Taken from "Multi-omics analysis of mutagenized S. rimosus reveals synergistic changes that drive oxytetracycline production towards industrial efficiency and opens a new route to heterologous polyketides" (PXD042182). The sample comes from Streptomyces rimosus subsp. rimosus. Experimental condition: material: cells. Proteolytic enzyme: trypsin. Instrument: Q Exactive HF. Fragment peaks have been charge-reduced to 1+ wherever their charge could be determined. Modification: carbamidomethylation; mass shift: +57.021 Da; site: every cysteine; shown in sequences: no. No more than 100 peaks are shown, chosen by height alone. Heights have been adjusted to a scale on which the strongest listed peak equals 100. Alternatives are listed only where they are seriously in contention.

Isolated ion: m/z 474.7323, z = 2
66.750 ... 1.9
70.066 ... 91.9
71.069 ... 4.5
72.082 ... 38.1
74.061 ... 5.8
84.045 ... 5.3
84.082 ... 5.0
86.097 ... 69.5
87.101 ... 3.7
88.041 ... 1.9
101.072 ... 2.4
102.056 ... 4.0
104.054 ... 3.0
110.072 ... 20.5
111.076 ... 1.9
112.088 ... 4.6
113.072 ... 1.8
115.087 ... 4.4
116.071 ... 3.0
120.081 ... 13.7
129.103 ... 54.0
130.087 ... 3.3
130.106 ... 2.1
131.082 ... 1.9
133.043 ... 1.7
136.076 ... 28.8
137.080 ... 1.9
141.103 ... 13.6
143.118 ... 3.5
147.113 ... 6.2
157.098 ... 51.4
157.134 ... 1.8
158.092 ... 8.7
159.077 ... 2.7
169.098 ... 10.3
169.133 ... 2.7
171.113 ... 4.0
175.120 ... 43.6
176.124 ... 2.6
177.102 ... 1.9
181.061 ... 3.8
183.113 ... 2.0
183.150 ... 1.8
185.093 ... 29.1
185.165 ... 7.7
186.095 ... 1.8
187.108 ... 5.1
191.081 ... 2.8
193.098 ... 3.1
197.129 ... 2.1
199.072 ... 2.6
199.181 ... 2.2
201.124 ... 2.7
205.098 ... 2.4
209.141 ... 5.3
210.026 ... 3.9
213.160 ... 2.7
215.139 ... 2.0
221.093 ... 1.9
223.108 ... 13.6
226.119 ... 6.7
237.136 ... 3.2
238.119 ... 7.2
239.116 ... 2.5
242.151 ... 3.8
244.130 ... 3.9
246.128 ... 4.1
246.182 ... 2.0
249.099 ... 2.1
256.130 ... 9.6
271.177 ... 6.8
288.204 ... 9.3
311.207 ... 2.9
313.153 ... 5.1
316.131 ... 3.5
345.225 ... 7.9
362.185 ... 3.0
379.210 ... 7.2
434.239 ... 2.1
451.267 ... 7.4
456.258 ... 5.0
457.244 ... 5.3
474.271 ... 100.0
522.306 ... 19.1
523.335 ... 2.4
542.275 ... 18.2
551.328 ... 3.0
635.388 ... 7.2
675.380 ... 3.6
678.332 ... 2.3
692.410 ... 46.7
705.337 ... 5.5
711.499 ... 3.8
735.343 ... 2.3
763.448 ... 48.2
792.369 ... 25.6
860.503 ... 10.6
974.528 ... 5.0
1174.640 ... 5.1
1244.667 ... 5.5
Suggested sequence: GVSYYGFR - almost certain
Mods: none; Molecular formula: C45H61N11O12; Calculated monoisotopic mass: 947.4501 Da; Share of listed intensity explained: 30%; Bonds covered: 5 of 7; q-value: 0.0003; Species: Streptomyces rimosus; Residues whose order the peaks leave open: G1-V2, G6-F7
Fragment annotation: 72.082 -> V immonium; 112.088 -> R-NH3 immonium; 120.081 -> F immonium; 129.103 -> a2; 130.106 -> a2 M+1; 136.076 -> Y immonium; 137.080 -> Y immonium M+1; 157.098 -> b2; 158.092 -> y1-NH3; 175.120 -> y1; 176.124 -> y1 M+1; 226.119 -> b3-H2O; 244.130 -> b3; 362.185 -> y3-NH3; 379.210 -> y3; 542.275 -> y4; 705.337 -> y5; 792.369 -> y6